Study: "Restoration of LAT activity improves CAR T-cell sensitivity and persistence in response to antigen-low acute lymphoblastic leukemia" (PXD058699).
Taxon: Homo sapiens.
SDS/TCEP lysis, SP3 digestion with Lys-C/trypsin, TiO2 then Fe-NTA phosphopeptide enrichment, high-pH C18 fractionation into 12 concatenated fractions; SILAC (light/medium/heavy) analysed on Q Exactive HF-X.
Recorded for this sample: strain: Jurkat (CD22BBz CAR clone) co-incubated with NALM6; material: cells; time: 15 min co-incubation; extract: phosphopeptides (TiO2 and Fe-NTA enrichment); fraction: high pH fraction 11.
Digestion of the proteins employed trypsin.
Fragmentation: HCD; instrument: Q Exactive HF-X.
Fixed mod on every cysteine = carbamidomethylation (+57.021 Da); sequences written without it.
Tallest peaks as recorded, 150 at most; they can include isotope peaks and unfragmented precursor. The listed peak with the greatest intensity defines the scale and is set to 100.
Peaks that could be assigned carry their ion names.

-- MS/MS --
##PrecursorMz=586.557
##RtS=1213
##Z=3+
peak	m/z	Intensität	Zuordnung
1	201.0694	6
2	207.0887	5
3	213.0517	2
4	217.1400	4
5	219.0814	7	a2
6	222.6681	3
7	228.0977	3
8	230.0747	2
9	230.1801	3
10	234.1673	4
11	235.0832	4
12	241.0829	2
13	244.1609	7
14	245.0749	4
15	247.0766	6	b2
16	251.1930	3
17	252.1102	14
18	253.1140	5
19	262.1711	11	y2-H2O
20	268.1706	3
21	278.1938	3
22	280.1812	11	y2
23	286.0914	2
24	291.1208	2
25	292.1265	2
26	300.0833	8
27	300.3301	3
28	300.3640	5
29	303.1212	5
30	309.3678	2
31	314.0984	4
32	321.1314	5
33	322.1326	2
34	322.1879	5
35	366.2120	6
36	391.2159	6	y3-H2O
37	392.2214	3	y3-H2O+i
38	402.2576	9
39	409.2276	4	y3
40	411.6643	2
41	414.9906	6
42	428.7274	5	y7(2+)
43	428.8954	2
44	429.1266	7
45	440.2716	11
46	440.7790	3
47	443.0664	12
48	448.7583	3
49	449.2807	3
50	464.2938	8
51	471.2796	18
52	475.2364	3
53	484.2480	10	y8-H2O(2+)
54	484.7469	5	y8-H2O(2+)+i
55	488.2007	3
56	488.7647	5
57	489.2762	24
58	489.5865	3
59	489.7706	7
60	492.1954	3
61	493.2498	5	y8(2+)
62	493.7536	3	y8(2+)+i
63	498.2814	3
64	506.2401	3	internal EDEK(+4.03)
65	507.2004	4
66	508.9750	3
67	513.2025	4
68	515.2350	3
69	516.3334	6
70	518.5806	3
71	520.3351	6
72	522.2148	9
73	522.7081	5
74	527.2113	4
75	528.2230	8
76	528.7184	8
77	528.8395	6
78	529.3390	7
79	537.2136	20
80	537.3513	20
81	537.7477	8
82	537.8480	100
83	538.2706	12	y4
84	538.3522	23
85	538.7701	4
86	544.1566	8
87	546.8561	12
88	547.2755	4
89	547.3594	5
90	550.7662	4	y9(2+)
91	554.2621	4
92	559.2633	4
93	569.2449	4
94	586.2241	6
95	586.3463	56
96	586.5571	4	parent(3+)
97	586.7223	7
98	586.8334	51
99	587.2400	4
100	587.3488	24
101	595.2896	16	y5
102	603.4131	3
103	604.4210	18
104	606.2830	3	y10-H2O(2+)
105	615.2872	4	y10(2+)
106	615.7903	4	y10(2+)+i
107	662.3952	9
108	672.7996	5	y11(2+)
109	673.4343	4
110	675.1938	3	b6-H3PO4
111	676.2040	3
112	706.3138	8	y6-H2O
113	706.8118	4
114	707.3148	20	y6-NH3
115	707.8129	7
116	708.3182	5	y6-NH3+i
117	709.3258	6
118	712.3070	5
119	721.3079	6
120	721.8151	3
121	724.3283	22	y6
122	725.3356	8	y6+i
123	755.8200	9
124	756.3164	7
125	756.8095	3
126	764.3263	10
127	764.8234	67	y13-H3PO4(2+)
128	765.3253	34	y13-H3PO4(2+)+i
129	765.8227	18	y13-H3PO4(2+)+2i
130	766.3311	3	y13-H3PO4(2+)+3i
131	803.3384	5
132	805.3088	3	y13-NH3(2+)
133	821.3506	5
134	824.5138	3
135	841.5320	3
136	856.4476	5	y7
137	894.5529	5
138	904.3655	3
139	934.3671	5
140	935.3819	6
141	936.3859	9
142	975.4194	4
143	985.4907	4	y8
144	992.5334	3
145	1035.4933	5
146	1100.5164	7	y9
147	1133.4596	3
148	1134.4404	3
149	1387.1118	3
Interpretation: MDS(+79.97)DEDEK(+4.03)EGEEEK(+4.03)
Estimated confidence: secure, 99%
PTMs: phosphorylation on S3, a SILAC label on K8 and a SILAC label on K14
Calculated monoisotopic mass: 1756.6474 Da
Bond coverage: 11 of 13
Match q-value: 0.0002
From protein: Protein IWS1 homolog (IWS1, Q96ST2)
Organism: Homo sapiens